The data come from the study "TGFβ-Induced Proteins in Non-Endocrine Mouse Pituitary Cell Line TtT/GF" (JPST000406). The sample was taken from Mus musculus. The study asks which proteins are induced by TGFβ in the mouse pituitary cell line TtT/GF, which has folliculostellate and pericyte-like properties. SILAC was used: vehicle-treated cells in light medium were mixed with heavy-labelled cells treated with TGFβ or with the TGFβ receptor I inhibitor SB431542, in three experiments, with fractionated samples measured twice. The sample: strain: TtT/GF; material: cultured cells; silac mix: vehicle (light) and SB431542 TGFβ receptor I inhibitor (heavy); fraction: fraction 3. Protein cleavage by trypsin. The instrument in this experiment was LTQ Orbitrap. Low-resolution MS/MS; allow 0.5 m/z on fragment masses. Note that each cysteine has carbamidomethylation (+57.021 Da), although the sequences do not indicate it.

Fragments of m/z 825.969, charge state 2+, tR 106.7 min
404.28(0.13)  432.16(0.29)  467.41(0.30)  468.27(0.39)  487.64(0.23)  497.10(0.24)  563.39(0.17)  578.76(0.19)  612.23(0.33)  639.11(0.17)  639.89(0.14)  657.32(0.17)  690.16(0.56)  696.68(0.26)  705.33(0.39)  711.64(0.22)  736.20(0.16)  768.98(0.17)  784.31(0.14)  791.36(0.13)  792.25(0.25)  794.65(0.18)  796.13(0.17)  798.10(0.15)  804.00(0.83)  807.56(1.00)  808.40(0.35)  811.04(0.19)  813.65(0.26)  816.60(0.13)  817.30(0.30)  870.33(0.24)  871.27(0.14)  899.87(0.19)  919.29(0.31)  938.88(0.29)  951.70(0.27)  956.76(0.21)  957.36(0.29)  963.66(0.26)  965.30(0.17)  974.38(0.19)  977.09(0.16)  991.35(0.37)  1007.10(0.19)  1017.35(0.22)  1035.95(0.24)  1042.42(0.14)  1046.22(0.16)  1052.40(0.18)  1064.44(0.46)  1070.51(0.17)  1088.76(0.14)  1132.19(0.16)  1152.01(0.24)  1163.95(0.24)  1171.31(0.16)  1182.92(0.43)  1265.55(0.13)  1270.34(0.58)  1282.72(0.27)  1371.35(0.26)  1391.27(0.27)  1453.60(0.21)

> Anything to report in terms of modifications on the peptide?
Yes - a heavy SILAC label on R14.

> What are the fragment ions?
- y4, 468.27
- y9, 1064.44
- y11++ +LV, 639.11
- b8, 957.36
- b9 +L, 1070.51
- b11 +IS, 1270.34
- b9-H2O, 1052.40
- b13-NH3, 1453.60
- prec-H2O++, 817.30

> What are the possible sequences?
  CVDLVIQELISTVR[Label:13C(6)] [99%]

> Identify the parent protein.
Dynamin-2 (Dnm2, P39054), residues 427 to 440.

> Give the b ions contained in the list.
b8, b9 and b11.

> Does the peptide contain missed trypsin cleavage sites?
No site was missed.

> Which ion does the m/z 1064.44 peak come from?
The peak at m/z 1064.44 is y9: the last 9 residues (IQELISTVR), charge 1+.